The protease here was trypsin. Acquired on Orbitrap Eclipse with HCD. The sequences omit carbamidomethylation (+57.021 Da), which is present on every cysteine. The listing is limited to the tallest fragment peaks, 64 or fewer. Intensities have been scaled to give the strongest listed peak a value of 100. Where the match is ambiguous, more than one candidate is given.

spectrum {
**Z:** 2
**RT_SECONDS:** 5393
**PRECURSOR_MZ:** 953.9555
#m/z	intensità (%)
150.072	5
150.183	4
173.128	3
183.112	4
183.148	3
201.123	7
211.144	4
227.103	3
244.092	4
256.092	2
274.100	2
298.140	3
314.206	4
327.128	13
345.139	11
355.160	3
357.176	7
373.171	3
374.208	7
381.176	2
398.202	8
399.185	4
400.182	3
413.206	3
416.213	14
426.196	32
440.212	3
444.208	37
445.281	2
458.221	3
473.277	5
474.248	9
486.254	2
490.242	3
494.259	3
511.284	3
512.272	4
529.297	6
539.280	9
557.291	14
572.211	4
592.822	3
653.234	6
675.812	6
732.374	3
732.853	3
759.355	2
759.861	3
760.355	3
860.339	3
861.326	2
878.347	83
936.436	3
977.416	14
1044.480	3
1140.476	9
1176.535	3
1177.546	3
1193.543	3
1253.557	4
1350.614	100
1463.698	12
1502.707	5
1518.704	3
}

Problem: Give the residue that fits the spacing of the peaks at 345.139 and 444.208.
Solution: A residue mass of 99.068, that of valine (V), matches the observed gap of 99.069.

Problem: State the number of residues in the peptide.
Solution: Its length is 17 residues.

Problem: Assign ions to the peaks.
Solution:
m/z 653.234: y5
m/z 878.347: y7 +PQ
m/z 977.416: y8 +V
m/z 1140.476: y9 +Y
m/z 1253.557: y10 +L
m/z 1350.614: y11 +P
m/z 675.812: y11^2
m/z 1463.698: y12 +I
m/z 244.092: b3 +AGD
m/z 345.139: b4 +T
m/z 444.208: b5 +V
m/z 557.291: b6 +I
m/z 860.339: y7-18
m/z 861.326: y7-17
m/z 327.128: b4-18
m/z 426.196: b5-18
m/z 539.280: b6-18
m/z 416.213: a5
m/z 529.297: a6
m/z 173.128: int TV-28
m/z 183.112: int TV-18
m/z 183.148: int IP-28
m/z 201.123: int TV
m/z 211.144: int IP
m/z 256.092: int GDT-18
m/z 274.100: int GDT
m/z 314.206: int TVI
m/z 373.171: int GDTV
m/z 374.208: int PLY
m/z 473.277: int PLYV
m/z 572.211: int PQCGE

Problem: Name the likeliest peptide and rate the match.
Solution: AGDTVIPLYVPQCGECK
Match probability: 0.99
Other candidates: none

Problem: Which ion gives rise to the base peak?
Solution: m/z 1350.614 is assigned as y11, that is, the last 11 residues (PLYVPQCGECK), charge 1+.

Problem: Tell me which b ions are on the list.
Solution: b3, b4, b5 and b6.